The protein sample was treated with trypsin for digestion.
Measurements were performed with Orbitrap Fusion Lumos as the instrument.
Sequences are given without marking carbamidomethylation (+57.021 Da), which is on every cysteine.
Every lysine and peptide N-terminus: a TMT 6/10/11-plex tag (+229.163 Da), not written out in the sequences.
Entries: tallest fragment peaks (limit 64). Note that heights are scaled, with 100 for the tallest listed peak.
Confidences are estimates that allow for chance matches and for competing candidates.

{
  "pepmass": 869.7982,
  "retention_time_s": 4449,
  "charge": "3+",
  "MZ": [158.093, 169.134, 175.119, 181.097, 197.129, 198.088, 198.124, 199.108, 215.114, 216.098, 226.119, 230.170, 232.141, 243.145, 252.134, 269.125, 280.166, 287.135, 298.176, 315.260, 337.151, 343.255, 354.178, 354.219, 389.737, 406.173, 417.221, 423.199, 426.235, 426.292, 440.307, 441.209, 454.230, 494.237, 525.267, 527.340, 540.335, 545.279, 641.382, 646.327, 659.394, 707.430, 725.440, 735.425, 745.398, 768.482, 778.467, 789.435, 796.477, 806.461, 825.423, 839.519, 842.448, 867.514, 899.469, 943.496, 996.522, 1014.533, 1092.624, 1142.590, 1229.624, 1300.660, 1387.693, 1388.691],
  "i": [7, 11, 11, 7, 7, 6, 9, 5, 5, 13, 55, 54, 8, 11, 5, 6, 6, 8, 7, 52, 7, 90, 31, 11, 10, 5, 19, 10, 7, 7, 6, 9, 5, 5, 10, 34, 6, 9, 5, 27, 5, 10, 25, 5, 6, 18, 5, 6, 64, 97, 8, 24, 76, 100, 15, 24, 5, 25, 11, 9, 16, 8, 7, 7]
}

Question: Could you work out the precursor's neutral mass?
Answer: Subtract 1.00728 from the m/z and multiply the result by 3: 2606.373 Da.

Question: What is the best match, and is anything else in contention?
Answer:
- LPSPTAAPQQSASQATPVTQGQGR | 0.99

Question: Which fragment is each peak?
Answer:
158.093 → y1-NH3+
169.134 → int. PV-CO
175.119 → y1+
181.097 → int. PT-H2O
197.129 → int. PV
198.088 → int. QS-H2O
198.124 → int. PQ-CO
199.108 → int. PT
215.114 → y2-NH3+
216.098 → int. QS
226.119 → int. PQ
230.170 → intact tag
232.141 → y2+
269.125 → int. QSA-H2O
280.166 → int. TPV-H2O
287.135 → int. QSA
298.176 → int. TPV
315.260 → a1+
343.255 → b1+
354.178 → int. PQQ
417.221 → y4+
426.235 → int. PVTQ
440.307 → b2+
441.209 → int. PQQS
454.230 → int. PSPTA
525.267 → int. PSPTAA
527.340 → b3+
545.279 → y5+
646.327 → y6+
707.430 → b5-H2O+
725.440 → b5+
745.398 → y7+
768.482 → a6+
778.467 → b6-H2O+
796.477 → b6+
825.423 → y8-NH3+
839.519 → a7+
842.448 → y8+
867.514 → b7+
943.496 → y9+
996.522 → y10-H2O+
1014.533 → y10+
1092.624 → b9+
1142.590 → y11+
1229.624 → y12+
1300.660 → y13+
1387.693 → y14+
1388.691 → y14+ isotope

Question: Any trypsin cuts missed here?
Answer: It has none.

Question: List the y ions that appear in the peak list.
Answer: y1, y2, y4, y5, y6, y7, y8, y9, y10, y11, y12, y13 and y14.

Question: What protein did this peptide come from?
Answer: Synapsin-1 (Syn1, O88935), residues 508 to 531.